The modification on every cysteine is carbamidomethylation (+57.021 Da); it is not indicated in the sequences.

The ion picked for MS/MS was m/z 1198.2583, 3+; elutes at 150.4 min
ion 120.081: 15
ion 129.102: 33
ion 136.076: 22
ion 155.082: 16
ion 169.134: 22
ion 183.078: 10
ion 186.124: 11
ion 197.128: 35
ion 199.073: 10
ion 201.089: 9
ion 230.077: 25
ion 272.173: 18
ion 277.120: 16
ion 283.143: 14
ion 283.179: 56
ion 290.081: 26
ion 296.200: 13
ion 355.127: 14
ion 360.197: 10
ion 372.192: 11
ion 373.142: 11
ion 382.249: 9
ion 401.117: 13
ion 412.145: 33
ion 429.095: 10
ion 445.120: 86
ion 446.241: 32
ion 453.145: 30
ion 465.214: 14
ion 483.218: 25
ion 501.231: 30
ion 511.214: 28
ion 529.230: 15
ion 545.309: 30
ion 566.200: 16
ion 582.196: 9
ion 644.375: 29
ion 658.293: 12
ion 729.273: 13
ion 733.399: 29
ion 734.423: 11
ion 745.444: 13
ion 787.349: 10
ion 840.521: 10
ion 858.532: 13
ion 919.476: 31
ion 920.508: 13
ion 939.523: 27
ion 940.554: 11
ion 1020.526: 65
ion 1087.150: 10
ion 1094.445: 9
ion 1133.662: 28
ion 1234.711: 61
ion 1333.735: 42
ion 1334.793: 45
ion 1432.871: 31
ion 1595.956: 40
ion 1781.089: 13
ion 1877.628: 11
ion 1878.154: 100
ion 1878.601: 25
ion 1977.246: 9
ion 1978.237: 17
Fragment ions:
mz,ion
272.17,y2 +PR
733.40,y7
919.48,y8 +W
1020.53,y9 +T
1133.66,y10 +I
1234.71,y11 +T
1333.74,y12 +V
939.52,y17++
1087.15,y20++ +PVV
201.09,b2 +EA
373.14,b4 +GD
529.23,b6 +GV
1094.45,b10
183.08,b2-H2O
355.13,b4-H2O
412.15,b5-H2O
511.21,b6-H2O
658.29,b7-H2O
787.35,b8-H2O
501.23,a6
230.08,int(GDG)
283.18,int(PGK)
296.20,int(PVV)
360.20,int(YPV)
382.25,int(VPGK)
446.24,int(PGKY)
453.15,int(CEY)
545.31,int(PGKYV)
566.20,int(FECE)
582.20,int(ECEY)
644.38,int(PGKYVV)
120.08,F immonium
136.08,Y immonium
Potential peptides:
1. EAGDGVFECEYYPVVPGKYVVTITWGGYAIPR [90%]
Mods: only the fixed ones | Monoisotopic mass: 3591.7384 Da | Mass error: +4.1 ppm | Source protein: Filamin-C (FLNC, Q14315) | Position in protein: 527-558 | Protein's organism: Homo sapiens | Precursor neutral mass: 3591.753 Da

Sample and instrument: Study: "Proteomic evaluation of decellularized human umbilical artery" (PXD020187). Taxonomy: Homo sapiens. Sample conditions: material: umbilical artery; treatment: decellularized (CHAPS then SDS detergent). Protein cleavage by trypsin. Precursors were fragmented using HCD; instrument: LTQ.